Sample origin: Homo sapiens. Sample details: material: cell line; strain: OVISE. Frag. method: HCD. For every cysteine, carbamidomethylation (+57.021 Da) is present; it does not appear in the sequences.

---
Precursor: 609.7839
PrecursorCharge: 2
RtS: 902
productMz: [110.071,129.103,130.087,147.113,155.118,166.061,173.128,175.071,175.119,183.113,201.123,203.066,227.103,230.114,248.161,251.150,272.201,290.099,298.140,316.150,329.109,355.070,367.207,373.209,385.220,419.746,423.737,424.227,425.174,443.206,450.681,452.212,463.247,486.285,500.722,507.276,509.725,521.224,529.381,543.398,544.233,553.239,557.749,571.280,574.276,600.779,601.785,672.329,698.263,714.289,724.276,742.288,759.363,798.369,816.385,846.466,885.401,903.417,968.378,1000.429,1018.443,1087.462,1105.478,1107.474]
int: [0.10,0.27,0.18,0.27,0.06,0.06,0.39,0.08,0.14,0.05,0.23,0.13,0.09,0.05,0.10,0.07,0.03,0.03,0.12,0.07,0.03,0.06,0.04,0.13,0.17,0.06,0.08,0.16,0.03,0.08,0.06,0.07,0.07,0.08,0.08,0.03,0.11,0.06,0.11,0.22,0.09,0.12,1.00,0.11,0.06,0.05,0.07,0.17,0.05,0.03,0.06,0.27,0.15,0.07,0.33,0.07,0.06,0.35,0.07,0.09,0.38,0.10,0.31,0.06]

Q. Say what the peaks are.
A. y1+ at 147.11, y2+ at 248.16, y3+ at 385.22, y5+ at 571.28, y6+ at 672.33, y7+ at 759.36, y8+ at 816.39, y9+ at 903.42, y9++ at 452.21, y10+ at 1018.44, y10++ at 509.73, y11+ at 1105.48, y11++ at 553.24, b2+ at 201.12, b3+ at 316.15, y1-H2O+ at 129.10, y1-NH3+ at 130.09, y3-H2O+ at 367.21, y8-H2O+ at 798.37, y9-H2O+ at 885.40, y9-H2O++ at 443.21, y10-H2O+ at 1000.43, y10-H2O++ at 500.72, y11-H2O+ at 1087.46, y11-H2O++ at 544.23, b2-H2O+ at 183.11, b3-H2O+ at 298.14, a2+ at 173.13, p-H2O++ at 600.78, int(SD-CO) at 175.07, int(SD) at 203.07, int(SDS) at 290.10, imm H at 110.07

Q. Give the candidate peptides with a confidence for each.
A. LSDSGSTGEHTK
Confidence: very strong
Not ruled out: n/a

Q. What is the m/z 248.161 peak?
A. At m/z 248.161: y2+, corresponding to the last 2 residues (TK), charge 1+.